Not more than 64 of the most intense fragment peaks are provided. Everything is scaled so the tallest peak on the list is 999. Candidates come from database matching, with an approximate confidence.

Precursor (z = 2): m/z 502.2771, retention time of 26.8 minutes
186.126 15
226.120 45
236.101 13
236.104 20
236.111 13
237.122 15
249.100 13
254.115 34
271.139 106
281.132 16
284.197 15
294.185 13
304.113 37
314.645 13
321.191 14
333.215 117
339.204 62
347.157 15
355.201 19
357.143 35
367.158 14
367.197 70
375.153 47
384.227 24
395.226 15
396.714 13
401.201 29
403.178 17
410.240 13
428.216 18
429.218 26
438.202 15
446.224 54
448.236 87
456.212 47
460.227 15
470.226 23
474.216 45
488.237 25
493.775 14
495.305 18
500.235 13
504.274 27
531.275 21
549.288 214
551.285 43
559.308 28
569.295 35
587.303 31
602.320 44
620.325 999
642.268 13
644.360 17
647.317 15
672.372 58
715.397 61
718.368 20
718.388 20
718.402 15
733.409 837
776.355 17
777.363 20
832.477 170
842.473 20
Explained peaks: b3-NH3 = 254.115, b3 = 271.139, int. VLA = 284.197, int. TDS = 304.113, y3 = 333.215, b4-NH3 = 367.197, int. ATDS = 375.153, b4 = 384.227, int. LATD = 401.201, y4 = 448.236, y5-H2O = 531.275, y5 = 549.288, y6-H2O = 602.320, y6 = 620.325, y7-H2O = 715.397, y7 = 733.409, y8 = 832.477
Putative peptide: GNVLATDSVK - 99%
Modifications: none; Chemical formula: C42H74N12O16; Calculated mass: 1002.5346 Da; Mass error: +5.0 ppm; Intensity explained: 73%; Order not shown by the fragments: G1-N2, S8-K10

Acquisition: The sample was obtained from Phocaeicola dorei CL02T00C15. Sample details: strain: CL02T00C15; medium: SAB+ broth. Proteins were subjected to digestion with trypsin. Instrument = timsTOF Pro.